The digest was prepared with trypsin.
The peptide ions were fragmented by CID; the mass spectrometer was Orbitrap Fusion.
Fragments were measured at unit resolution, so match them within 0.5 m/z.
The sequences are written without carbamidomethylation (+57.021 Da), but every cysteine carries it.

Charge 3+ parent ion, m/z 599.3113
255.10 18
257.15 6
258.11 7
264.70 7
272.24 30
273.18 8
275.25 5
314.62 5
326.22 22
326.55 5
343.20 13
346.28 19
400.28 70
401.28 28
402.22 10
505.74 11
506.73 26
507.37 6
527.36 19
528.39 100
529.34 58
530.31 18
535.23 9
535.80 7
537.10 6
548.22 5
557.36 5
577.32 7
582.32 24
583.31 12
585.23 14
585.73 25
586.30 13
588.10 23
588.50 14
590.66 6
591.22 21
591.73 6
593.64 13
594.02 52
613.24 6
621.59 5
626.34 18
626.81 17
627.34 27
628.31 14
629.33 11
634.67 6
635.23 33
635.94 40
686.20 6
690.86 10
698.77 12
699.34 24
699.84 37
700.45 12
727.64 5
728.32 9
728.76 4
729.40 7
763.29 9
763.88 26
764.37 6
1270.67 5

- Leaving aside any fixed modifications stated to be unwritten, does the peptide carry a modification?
  No, nothing to report.

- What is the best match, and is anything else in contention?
  KAVEVTGPNGDTVQGAPR
Estimated confidence: very high
Close rivals: none

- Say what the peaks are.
  272.24 y2, 326.22 y3-NH3, 343.20 y3, 400.28 y4, 527.36 b5, 528.39 y5, 535.23 b11 2+, 585.73 b12 2+, 593.64 prec-H2O 3+, 627.34 y6, 628.31 y6 M+1, 635.23 y13 2+ or b13 2+, 699.34 b14 2+, 727.64 b15 2+, 728.32 y7, 763.29 b16 2+

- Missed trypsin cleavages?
  1 altogether: after K1.

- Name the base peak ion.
  m/z 528.39 is identified as y5, representing the last 5 residues (QGAPR), charge 1+.